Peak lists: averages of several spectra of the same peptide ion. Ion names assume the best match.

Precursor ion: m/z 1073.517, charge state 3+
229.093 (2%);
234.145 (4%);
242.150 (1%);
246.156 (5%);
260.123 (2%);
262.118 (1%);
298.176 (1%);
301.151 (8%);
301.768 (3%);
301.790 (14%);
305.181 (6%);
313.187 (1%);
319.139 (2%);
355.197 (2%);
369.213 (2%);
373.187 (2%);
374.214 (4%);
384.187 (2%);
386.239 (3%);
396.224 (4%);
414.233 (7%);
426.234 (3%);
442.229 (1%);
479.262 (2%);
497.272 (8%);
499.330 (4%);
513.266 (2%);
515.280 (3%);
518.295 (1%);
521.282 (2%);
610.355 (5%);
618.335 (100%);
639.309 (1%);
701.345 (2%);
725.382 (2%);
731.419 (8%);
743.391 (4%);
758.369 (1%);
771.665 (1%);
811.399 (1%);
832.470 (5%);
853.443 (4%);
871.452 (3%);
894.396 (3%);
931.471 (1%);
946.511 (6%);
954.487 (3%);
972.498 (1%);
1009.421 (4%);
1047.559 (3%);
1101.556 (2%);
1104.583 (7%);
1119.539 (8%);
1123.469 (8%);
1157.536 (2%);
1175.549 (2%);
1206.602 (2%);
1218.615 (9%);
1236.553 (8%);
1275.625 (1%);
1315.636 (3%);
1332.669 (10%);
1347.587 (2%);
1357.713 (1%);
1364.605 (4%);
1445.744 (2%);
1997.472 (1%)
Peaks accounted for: 246.156 [y2]; 374.214 [y3]; 521.282 [y4]; 618.335 [y5]; 731.419 [y6]; 832.470 [y7]; 946.511 [y8]; 1047.559 [y9]; 1104.583 [y10]; 1218.615 [y11]; 1332.669 [y12]; 1445.744 [y13]; 1009.421 [b10]; 515.280 [y9-H2O^2+]; 1315.636 [y12-NH3]; 972.498 [y18-H2O^2+]; 229.093 [internal NN]; 373.187 [internal PFQ]; 426.234 [internal NTIP]
Hits:
1. TGAELT(ph)LDGATFSVQTTLNNGTNTIPFQAR [weak, 40%]
2. T(ph)GAELTLDGATFSVQTTLNNGTNTIPFQAR [very weak, 25%]
3. TGAELTLDGATFS(ph)VQTTLNNGTNTIPFQAR [very weak, 10%]
4. TGAELTLDGATFSVQT(ph)TLNNGTNTIPFQAR [very weak, 10%]
The fragments leave the site open.

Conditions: The sample derives from Escherichia coli. Note that fragmentation was by HCD.